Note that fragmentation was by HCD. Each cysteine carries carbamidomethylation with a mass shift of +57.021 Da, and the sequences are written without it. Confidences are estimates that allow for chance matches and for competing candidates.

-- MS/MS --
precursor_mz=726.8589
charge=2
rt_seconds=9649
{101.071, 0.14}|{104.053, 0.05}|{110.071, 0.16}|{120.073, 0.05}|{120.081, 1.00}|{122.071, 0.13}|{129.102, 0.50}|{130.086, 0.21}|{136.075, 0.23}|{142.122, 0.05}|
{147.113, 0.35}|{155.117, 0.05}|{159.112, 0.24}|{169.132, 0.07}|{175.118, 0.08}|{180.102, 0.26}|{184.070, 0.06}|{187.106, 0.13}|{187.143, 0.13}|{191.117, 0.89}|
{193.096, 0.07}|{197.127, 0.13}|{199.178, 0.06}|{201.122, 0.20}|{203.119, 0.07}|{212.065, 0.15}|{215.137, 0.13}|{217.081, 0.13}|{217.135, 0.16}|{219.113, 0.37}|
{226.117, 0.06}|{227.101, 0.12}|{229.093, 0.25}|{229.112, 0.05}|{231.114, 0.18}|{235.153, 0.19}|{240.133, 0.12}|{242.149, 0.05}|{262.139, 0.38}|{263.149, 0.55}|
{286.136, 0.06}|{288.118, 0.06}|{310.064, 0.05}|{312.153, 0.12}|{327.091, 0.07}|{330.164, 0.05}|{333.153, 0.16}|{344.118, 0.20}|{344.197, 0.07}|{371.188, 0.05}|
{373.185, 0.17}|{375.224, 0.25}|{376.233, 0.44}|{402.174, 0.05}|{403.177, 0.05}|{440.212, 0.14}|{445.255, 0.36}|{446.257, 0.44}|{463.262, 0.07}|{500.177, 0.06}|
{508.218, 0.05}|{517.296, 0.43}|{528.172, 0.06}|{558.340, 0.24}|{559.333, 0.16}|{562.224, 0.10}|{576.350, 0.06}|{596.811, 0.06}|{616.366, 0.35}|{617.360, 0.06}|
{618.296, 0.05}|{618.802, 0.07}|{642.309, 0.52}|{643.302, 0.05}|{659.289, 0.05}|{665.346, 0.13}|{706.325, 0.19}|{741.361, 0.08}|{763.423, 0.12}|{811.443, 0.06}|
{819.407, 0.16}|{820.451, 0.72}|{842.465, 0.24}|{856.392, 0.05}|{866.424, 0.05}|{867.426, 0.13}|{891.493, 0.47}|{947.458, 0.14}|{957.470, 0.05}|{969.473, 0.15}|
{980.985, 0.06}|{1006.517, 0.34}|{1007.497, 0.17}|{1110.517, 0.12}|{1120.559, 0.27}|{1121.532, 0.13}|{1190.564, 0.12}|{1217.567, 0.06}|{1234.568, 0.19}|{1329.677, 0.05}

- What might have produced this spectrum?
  {"AFNNDAGFVAALDK": "99%"}

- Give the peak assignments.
  imm F at 120.081; y1-H2O at 129.102; y1-NH3 at 130.086; y1 at 147.113; a2 at 191.117; b2 at 219.113; internal-VAA at 242.149; y2 at 262.139; b3 at 333.153; internal-NND at 344.118; y3 at 375.224; y4 at 446.257; y5 at 517.296; b5 at 562.224; y6 at 616.366; y7 at 763.423; y8 at 820.451; y9 at 891.493; y10 at 1006.517; y11 at 1120.559; y12-NH3 at 1217.567